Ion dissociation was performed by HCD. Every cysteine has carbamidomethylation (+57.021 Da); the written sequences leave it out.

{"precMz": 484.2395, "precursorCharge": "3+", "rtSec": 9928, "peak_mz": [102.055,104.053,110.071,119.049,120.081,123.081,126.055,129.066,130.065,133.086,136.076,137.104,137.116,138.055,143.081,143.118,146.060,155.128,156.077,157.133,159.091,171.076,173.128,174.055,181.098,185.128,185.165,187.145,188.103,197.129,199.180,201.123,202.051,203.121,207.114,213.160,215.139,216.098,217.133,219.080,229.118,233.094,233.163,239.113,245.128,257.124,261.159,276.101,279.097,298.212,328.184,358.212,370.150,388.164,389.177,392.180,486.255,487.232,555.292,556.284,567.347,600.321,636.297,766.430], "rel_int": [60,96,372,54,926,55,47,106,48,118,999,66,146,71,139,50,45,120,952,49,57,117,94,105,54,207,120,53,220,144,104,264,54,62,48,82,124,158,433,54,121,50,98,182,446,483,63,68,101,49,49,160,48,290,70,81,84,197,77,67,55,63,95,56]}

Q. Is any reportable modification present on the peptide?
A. No, none to report.

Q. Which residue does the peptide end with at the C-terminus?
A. Histidine, i.e. H.

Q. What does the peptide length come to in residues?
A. Number of residues: 12.

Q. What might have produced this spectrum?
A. NTPFLYDLVMTH, 0.99

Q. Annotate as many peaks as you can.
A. {"136.076": "imm. Y", "156.077": "y1", "120.081": "imm. F", "257.124": "y2", "245.128": "internal PF", "217.133": "internal PF-28", "110.071": "imm. H", "388.164": "y3", "201.123": "internal DL-28", "188.103": "a2", "487.232": "y4", "239.113": "y2-18", "358.212": "internal PFL", "216.098": "b2", "229.118": "internal DL", "185.165": "internal LV-28", "129.066": "y2(2+)", "279.097": "internal YD", "233.163": "internal FL-28", "104.053": "imm. M", "213.160": "internal LV", "392.180": "internal LYD", "555.292": "b5-18", "600.321": "y5", "261.159": "internal FL", "233.094": "internal MT", "328.184": "internal DLV", "370.150": "y3-18"}

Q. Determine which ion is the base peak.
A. m/z 136.076 is labelled imm. Y, which refers to the immonium ion of tyrosine.

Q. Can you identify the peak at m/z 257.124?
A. m/z 257.124 is y2: the last 2 residues (TH), charge 1+.

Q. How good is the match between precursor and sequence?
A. The calculated m/z is 484.2394, so the error is +0.3 ppm.

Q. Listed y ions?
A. y1, y2, y3, y4 and y5.